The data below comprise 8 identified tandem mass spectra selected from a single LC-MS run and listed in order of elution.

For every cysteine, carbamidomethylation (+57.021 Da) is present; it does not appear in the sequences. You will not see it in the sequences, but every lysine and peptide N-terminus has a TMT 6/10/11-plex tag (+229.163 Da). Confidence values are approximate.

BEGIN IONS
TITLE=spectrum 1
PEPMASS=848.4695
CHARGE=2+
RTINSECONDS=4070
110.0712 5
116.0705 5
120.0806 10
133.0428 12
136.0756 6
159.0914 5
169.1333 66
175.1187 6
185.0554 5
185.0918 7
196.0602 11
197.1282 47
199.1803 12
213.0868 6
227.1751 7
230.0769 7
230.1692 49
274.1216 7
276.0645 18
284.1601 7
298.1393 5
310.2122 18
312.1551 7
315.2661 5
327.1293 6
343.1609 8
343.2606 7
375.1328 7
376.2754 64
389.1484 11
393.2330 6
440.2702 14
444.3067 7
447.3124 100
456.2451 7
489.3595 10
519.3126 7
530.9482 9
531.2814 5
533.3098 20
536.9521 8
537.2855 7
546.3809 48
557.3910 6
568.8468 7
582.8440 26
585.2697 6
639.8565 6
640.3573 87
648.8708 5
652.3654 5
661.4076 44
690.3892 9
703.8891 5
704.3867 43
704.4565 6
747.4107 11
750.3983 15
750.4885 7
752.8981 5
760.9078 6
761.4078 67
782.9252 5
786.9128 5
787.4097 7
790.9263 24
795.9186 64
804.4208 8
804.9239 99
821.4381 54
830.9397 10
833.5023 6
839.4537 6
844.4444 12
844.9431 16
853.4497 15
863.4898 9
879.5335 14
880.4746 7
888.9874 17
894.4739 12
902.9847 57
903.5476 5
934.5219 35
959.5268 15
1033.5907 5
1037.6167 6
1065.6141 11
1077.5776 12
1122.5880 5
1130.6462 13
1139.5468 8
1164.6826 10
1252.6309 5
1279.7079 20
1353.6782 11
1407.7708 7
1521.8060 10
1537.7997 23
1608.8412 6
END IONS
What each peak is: 175.1187 (y1), 1139.5468 (y9), 1252.6309 (y10), 1353.6782 (y11), 343.2606 (b1), 444.3067 (b2), 557.3910 (b3), 704.4565 (b4), 833.5023 (b5), 1521.8060 (b11), 839.4537 (precursor-H2O++), 120.0806 (immonium F), 230.1692 (intact tag)
Top hit: LTIFEQENFLGR, 90%
Backbone bonds with an ion: 6 of 11; Precursor neutral mass: 1694.924 Da

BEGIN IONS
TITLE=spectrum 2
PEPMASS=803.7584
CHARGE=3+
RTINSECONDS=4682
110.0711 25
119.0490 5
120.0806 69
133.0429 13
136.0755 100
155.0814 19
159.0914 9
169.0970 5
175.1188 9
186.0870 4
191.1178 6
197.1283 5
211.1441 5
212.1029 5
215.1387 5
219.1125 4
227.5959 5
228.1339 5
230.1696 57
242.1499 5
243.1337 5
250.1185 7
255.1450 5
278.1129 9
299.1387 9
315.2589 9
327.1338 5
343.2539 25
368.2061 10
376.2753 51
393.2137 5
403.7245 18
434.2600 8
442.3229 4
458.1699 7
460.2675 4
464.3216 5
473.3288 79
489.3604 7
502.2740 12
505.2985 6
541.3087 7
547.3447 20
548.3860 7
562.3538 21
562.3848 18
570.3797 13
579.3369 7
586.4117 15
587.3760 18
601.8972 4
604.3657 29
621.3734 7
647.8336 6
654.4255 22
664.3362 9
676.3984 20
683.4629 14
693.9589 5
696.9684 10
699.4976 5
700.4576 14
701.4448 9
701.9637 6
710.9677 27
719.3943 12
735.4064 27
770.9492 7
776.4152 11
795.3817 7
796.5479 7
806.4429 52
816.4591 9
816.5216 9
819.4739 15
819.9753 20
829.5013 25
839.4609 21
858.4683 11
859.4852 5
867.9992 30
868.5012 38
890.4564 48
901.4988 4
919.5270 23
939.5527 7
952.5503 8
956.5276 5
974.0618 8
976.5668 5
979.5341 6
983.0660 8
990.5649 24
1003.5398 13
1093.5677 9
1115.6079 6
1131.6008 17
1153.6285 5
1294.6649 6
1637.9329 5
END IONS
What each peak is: 376.2753 (y1), 473.3288 (y2), 586.4117 (y3), 701.4448 (y4), 816.4591 (y5), 979.5341 (y6), 1093.5677 (y7), 434.2600 (b2), 505.2985 (b3), 604.3657 (b4), 735.4064 (b5), 806.4429 (b6), 919.5270 (b7), 990.5649 (b8), 1153.6285 (b9), 120.0806 (immonium F), 136.0755 (immonium Y), 230.1696 (intact tag)
Top hit: GFAVMALAYYNYDDLPK, 99%
Backbone bonds with an ion: 15 of 16; Precursor neutral mass: 2408.253 Da

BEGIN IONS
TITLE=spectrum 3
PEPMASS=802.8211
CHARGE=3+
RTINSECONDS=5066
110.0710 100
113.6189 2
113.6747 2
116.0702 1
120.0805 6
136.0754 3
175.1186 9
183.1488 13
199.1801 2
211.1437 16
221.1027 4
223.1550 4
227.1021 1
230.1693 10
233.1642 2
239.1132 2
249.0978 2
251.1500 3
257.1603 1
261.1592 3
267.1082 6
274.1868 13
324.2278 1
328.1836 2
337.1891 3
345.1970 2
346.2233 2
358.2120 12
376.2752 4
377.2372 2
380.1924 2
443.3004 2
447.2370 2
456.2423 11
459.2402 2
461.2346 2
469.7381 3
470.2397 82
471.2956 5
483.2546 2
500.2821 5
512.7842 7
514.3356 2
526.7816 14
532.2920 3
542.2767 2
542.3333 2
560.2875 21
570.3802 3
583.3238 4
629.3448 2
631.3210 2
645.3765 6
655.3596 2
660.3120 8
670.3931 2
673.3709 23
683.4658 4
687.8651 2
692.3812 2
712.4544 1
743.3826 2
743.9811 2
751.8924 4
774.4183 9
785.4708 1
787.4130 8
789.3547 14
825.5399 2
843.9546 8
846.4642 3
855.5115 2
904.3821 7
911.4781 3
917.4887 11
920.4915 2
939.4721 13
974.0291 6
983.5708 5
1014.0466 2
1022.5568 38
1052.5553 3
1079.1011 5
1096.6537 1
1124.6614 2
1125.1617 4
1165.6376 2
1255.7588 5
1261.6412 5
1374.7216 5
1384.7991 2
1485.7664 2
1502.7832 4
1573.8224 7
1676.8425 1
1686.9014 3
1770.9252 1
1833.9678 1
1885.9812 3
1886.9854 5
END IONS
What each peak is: 376.2752 (y1), 743.9811 (y9++), 377.2372 (b1), 692.3812 (b4), 920.4915 (b6), 846.4642 (b11++), 120.0805 (immonium F), 230.1693 (intact tag)
Top hit: FVTDIDELGKDLLLK, 90%
Backbone bonds with an ion: 5 of 14; Precursor neutral mass: 2405.441 Da
Further peaks fit a co-eluting peptide: DNTIEHLLPLFLAQLKDECPEVR [z=4] - 175.1186 (y1), 274.1868 (y2), 459.2402 (b2), 500.2821 (y4), 560.2875 (b3), 660.3120 (y5), 673.3709 (b4), 789.3547 (y6), 904.3821 (y7), 939.4721 (b6), 1052.5553 (b7), 1165.6376 (b8), 1261.6412 (y8), 1374.7216 (y9), 1502.7832 (y10), 1573.8224 (y11), 1686.9014 (y12), 1833.9678 (y13)

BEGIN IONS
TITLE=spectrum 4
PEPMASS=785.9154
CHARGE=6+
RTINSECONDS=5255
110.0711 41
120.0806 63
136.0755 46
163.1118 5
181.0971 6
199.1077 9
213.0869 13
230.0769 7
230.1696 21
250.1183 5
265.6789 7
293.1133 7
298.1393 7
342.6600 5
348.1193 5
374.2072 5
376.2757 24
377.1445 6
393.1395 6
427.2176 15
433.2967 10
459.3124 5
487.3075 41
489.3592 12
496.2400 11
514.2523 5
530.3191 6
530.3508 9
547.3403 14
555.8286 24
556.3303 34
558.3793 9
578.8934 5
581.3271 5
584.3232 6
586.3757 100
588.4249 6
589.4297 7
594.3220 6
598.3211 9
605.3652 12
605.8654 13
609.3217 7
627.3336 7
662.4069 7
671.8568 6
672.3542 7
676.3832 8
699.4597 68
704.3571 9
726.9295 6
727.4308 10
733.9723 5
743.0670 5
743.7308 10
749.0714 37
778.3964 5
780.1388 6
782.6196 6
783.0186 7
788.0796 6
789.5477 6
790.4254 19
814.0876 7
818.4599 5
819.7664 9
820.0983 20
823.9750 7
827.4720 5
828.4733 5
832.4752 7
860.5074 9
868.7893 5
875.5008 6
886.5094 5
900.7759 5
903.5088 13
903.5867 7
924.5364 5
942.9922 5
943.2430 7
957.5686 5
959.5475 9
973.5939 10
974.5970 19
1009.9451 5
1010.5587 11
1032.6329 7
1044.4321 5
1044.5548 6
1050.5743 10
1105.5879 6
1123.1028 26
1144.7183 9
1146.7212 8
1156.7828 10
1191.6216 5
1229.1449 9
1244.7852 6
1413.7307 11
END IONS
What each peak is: 376.2757 (y1), 433.2967 (y2), 547.3403 (y3), 676.3832 (y4), 790.4254 (y5), 903.5088 (y6), 1050.5743 (y7), 594.3220 (y8++), 1413.7307 (y10), 1123.1028 (y15++), 749.0714 (y15+++), 1229.1449 (y17++), 819.7664 (y17+++), 868.7893 (y18+++), 487.3075 (b3), 586.3757 (b4), 699.4597 (b5), 459.3124 (a3), 558.3793 (a4), 181.0971 (internal PT-H2O), 199.1077 (internal PT), 213.0869 (internal PD), 230.0769 (internal DN), 293.1133 (internal YE), 377.1445 (internal FDN), 393.1395 (internal DNY), 427.2176 (internal PTLD), 514.2523 (internal PTLDS), 627.3336 (internal PTLDSL), 832.4752 (internal PETFK), 110.0711 (immonium H), 120.0806 (immonium F), 136.0755 (immonium Y), 230.1696 (intact tag), 820.0983 (y17+++ M+1)
Top hit: GTVVIPTLDSLLFDNYEFPDPETFKPEHFLNENGK, 90%
Backbone bonds with an ion: 15 of 34; Precursor neutral mass: 4709.449 Da
Further peaks fit a co-eluting peptide: LFLEQIHVLENSLVLK [z=3] - 489.3592 (y2), 588.4249 (y3), 860.5074 (b5), 973.5939 (b6), 1144.7183 (y8)

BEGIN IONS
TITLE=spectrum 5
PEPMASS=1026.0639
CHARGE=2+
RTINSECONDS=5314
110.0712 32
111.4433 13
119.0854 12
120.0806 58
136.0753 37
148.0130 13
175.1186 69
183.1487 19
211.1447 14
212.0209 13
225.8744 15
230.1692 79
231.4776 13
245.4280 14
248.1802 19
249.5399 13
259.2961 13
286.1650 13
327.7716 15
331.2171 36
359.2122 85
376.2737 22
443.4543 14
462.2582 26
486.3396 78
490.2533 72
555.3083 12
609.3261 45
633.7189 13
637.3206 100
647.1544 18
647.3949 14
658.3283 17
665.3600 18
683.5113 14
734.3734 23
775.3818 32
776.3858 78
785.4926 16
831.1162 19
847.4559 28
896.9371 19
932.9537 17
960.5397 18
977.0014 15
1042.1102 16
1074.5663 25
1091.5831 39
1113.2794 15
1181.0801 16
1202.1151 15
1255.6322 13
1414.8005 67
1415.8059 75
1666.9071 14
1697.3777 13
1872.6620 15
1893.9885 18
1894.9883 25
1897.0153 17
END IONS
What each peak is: 175.1186 (y1), 486.3396 (y4), 1091.5831 (y9), 1414.8005 (y12), 359.2122 (b1), 490.2533 (b2), 637.3206 (b3), 734.3734 (b4), 847.4559 (b5), 960.5397 (b6), 331.2171 (a1), 462.2582 (a2), 609.3261 (a3), 183.1487 (internal PI-CO), 211.1447 (internal PI), 120.0806 (immonium F), 230.1692 (intact tag), 1415.8059 (y12 M+1)
Top hit: EMFPIINQFTDVLVR, 99%
Backbone bonds with an ion: 8 of 14; Precursor neutral mass: 2050.113 Da

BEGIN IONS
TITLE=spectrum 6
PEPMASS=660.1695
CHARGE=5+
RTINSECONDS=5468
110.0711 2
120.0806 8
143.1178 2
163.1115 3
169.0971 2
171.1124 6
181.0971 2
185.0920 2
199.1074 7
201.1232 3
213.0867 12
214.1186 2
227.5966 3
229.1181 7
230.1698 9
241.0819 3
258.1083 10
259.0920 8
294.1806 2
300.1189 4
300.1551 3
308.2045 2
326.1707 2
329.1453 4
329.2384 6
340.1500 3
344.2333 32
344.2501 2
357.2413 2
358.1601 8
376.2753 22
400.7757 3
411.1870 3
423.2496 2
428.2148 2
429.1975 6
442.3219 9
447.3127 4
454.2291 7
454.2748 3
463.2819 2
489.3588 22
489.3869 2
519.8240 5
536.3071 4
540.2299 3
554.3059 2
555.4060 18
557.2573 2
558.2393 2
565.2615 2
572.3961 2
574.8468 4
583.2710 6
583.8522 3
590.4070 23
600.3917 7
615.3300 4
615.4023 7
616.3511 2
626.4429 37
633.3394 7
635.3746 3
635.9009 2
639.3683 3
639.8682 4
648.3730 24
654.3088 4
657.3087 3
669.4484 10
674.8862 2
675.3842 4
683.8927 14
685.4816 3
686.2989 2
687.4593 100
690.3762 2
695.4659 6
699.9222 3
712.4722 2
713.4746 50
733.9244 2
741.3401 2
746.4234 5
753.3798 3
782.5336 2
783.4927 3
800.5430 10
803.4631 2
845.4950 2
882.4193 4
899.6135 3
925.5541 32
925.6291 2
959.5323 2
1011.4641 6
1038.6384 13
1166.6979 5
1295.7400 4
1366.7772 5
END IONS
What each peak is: 376.2753 (y1), 447.3127 (y2), 615.4023 (y4), 308.2045 (y4++), 783.4927 (y6), 699.9222 (y9++), 633.3394 (b5), 746.4234 (b6), 845.4950 (b7), 959.5323 (b8), 615.3300 (b5-H2O), 120.0806 (immonium F), 230.1698 (intact tag)
Top hit: SAGTSLVNFFSSLMNLEEKPAPAAK, 90%
Backbone bonds with an ion: 9 of 24; Precursor neutral mass: 3295.811 Da

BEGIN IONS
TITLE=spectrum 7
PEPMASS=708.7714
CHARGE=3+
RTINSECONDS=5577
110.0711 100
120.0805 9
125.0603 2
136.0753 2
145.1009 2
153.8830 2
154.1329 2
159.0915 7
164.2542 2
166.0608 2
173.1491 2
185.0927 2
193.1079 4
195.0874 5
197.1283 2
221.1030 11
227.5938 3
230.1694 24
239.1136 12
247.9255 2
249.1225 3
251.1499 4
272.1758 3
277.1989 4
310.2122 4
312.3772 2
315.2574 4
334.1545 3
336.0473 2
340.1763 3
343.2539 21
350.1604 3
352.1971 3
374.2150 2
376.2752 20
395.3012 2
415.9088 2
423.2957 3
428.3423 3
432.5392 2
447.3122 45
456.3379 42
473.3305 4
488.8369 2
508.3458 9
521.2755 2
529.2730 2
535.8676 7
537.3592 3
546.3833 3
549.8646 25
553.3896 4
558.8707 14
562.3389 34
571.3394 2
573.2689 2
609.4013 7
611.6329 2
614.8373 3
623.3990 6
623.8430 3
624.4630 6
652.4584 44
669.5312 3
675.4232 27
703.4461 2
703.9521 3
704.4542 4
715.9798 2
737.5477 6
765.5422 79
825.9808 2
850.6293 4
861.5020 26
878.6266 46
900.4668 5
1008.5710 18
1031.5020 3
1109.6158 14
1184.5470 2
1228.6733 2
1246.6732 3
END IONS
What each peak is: 376.2752 (y1), 447.3122 (y2), 562.3389 (y3), 675.4232 (y4), 861.5020 (y5), 1008.5710 (y6), 1109.6158 (y7), 1246.6732 (y8), 623.8430 (y8++), 343.2539 (b1), 456.3379 (b2), 553.3896 (b3), 652.4584 (b4), 765.5422 (b5), 878.6266 (b6), 508.3458 (b7++), 558.8707 (b8++), 1228.6733 (y8-H2O), 614.8373 (y8-H2O++), 825.9808 (y12-H2O++), 549.8646 (b8-H2O++), 623.3990 (b9-H2O++), 315.2574 (a1), 428.3423 (a2), 624.4630 (a4), 737.5477 (a5), 850.6293 (a6), 197.1283 (internal PV), 221.1030 (internal HT-H2O), 239.1136 (internal HT), 249.1225 (internal TF), 251.1499 (internal IH), 310.2122 (internal LPV), 334.1545 (internal FW), 352.1971 (internal IHT), 423.2957 (internal LPVL), 110.0711 (immonium H), 120.0805 (immonium F), 159.0915 (immonium W), 230.1694 (intact tag)
Top hit: LLPVLIHTFWIDAK, 99%
Backbone bonds with an ion: 13 of 13; Precursor neutral mass: 2123.292 Da

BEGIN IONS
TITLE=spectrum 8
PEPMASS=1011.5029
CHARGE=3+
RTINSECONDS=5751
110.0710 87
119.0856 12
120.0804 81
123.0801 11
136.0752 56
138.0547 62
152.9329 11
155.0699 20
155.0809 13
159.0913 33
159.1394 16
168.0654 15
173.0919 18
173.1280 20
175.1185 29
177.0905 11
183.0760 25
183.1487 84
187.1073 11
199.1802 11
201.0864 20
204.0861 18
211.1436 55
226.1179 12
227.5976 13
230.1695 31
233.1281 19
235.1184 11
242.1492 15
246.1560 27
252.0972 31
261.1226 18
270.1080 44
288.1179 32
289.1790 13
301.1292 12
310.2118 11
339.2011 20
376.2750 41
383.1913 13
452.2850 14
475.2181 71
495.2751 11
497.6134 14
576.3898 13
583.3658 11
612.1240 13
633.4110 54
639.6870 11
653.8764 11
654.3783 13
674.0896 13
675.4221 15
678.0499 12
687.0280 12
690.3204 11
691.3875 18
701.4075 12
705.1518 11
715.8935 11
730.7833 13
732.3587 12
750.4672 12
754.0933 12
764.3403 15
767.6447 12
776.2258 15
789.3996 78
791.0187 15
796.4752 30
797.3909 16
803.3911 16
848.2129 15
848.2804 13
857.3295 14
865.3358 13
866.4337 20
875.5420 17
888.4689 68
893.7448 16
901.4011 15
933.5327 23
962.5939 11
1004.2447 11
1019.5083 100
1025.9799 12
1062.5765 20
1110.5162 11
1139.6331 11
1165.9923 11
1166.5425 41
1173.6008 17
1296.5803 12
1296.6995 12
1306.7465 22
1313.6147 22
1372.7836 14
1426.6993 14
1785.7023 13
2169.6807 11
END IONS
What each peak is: 175.1185 (y1), 246.1560 (y2), 866.4337 (y8), 1166.5425 (y11), 1313.6147 (y12), 1426.6993 (y13), 789.3996 (b5), 888.4689 (b6), 1019.5083 (b7), 1296.5803 (y12-NH3), 475.2181 (internal PYVD), 120.0804 (immonium F), 136.0752 (immonium Y), 230.1695 (intact tag)
Top hit: EALMDVMPYVDILFGNETEAATFAR, 90%
Backbone bonds with an ion: 9 of 24; Precursor neutral mass: 3031.487 Da

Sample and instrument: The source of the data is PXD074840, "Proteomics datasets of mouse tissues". Organism: Mus musculus. The sample: strain: C57BL/6N; sex: male and female mixed in TMT set. Cleaved with trypsin. Mass spectrometer Orbitrap Exploris 240, fragmentation HCD.